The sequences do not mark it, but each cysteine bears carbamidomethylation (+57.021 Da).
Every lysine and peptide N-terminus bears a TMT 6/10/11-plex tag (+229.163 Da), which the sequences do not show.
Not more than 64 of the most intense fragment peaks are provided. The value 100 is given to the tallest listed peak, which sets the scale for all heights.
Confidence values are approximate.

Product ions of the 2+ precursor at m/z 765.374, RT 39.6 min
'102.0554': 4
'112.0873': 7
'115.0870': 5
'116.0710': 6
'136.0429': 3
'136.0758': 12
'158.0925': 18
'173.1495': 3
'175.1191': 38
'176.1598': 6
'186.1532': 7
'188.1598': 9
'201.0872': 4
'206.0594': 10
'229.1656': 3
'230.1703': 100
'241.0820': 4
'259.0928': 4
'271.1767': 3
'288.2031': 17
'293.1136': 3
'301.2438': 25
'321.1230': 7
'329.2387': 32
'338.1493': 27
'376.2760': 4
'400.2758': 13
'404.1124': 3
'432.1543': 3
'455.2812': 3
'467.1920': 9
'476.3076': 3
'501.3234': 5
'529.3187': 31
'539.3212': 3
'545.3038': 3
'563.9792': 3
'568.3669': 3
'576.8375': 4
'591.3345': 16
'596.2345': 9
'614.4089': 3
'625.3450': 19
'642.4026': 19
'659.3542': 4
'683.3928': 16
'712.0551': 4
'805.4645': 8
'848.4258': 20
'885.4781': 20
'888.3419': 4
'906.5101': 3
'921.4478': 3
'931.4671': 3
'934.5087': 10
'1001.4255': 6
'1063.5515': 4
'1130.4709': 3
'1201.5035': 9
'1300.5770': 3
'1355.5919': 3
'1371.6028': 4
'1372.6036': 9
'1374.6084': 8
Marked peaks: 175.1191 [y1 +R], 338.1493 [y2 +M(diox)], 467.1920 [y3 +E], 596.2345 [y4 +E], 888.3419 [y6 +YE], 1001.4255 [y7 +L], 1130.4709 [y8 +E], 1201.5035 [y9 +A], 329.2387 [b1 +V], 400.2758 [b2 +A], 529.3187 [b3 +E], 642.4026 [b4 +L], 805.4645 [b5 +Y], 934.5087 [b6 +E], 1063.5515 [b7 +E], 158.0925 [y1-NH3], 321.1230 [y2-NH3], 301.2438 [a1], 501.3234 [a3], 614.4089 [a4], 906.5101 [a6], 201.0872 [AE internal], 241.0820 [EE-H2O internal], 259.0928 [EE internal], 293.1136 [YE internal], 102.0554 [imm. E], 112.0873 [imm. R-NH3], 136.0758 [imm. Y], 230.1703 [intact tag]
Possible identities:
1. VAELYEEEM(diox)R	probable
Molecular formula: C62[13C]4H105N14[15N]O24S | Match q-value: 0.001 | Stretches of unproven order: none

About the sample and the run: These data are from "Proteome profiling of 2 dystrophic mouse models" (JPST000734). Sample: Mus musculus. Sample details: strain: C57BL/6 background; material: tibialis anterior muscle; health: mixed: healthy and Duchenne muscular dystrophy models; time: 80 weeks of age; multiplexed genotypes: wild type, mdx, mdx52 (3 mice each); fraction: IEF fraction 24. The digestion used trypsin. Spectra from Q Exactive, fragmentation method HCD.